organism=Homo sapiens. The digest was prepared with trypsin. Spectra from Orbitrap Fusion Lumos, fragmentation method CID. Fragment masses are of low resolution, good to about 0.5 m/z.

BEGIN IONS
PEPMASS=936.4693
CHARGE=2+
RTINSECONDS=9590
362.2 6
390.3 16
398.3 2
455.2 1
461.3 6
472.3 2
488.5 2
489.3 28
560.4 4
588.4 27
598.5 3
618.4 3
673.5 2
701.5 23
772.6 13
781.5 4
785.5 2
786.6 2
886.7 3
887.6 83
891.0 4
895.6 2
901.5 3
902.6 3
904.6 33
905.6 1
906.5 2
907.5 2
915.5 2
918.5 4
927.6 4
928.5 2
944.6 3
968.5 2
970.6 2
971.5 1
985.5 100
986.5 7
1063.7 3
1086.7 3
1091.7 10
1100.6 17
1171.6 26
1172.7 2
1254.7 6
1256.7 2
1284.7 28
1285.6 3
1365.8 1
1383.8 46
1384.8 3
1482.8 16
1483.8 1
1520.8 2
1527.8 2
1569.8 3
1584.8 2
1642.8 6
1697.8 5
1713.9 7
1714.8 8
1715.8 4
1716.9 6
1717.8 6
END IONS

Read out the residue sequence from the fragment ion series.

The precursor is at m/z 936.4693, its charge is 2+, and its neutral mass is 1870.924 Da.

y-ion ladder, read starting at the C-terminus, from H2O plus a proton (19.018):
y ion 618.4: +599.4 = a gap, left open
y ion 781.5: +163.1 = Y
y ion 985.5: +204.0 = possibly F + G, or G + M(+15.99)
y ion 1100.6: +115.1 = D
y ion 1171.6: +71.0 = A
y ion 1284.7: +113.1 = L/I
y ion 1383.8: +99.1 = V
y ion 1482.8: +99.0 = V
Difference between MH+ and the last y ion: 389.1 = C(+57.02) with the terminal +229.16

b series, read from the N-terminus, beginning at a proton (1.007):
b1 390.3: +389.3 = C(+57.02) with the terminal +229.16
b3 588.4: +198.1 = possibly P + T, or V + V
b4 701.5: +113.1 = L/I
b5 772.6: +71.1 = A
b6 887.6: +115.0 = D
b7 944.6: +57.0 = G
b8 1091.7: +147.1 = F
b9 1254.7: +163.0 = Y
b11 1569.8: +315.1 = possibly E + W
b12 1697.8: +128.0 = Q
What is left from the last b ion to MH+ less water: 156.1 = R

Sequence with mass gaps: [TMT6plex]-C[Carbamidomethyl]VVLADGFY[315.1 Da]QR. L is written for L/I.

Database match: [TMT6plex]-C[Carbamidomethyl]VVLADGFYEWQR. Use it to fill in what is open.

Gap 315.1 -> EW (315.122)
The whole peptide comes to 1870.924 Da, against 1870.924 measured.

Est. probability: 99%
Fragment matches:
m/z 618.4: y4+
m/z 781.5: y5+
m/z 985.5: y7+
m/z 1100.6: y8+
m/z 1171.6: y9+
m/z 1284.7: y10+
m/z 1383.8: y11+
m/z 1482.8: y12+
m/z 390.3: b1+
m/z 588.4: b3+
m/z 701.5: b4+
m/z 772.6: b5+
m/z 887.6: b6+
m/z 944.6: b7+
m/z 1091.7: b8+
m/z 1254.7: b9+
m/z 1569.8: b11+
m/z 1697.8: b12+
m/z 362.2: a1+
m/z 461.3: a2+
m/z 560.4: a3+
m/z 1063.7: a8+
m/z 489.3: y3+ or b2+
m/z 986.5: y7+ 13C
m/z 1172.7: y9+ 13C
m/z 1285.6: y10+ 13C
m/z 1384.8: y11+ 13C
m/z 1483.8: y12+ 13C